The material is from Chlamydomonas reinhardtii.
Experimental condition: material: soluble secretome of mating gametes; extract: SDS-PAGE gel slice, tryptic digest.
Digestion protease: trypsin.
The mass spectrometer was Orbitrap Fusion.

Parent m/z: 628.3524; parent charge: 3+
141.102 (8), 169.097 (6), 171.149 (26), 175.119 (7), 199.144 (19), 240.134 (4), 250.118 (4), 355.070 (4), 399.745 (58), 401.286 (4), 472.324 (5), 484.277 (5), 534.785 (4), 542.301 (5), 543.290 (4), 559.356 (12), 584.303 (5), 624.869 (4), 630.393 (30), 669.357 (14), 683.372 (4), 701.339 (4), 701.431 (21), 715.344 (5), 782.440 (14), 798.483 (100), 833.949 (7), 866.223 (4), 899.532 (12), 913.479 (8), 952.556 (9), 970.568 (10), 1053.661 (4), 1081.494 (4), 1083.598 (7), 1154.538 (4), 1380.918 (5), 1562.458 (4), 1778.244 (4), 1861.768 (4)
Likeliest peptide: VVVGQDALMATPAASALIR (confident, 99%)
Modifications: none | Precursor mass error: +0.4 ppm | Protein match: phosphoglucomutase (alpha-D-glucose-1,6-bisphosphate-dependent) (CHLRE_06g278210v5, A8J8Z1) | Organism: Chlamydomonas reinhardtii | Measured neutral mass: 1882.035 Da
Peak assignments: 141.102 (int(PA-CO)), 169.097 (int(PA)), 171.149 (a2), 175.119 (y1), 199.144 (b2), 240.134 (int(PAA)), 399.745 (y8^2), 401.286 (y3), 472.324 (y4), 542.301 (y11-H2O^2), 559.356 (y5), 630.393 (y6), 669.357 (b7), 701.431 (y7), 782.440 (b8), 798.483 (y8), 833.949 (y17-H2O^2), 899.532 (y9), 913.479 (b9), 952.556 (y10-H2O), 970.568 (y10), 1083.598 (y11-H2O)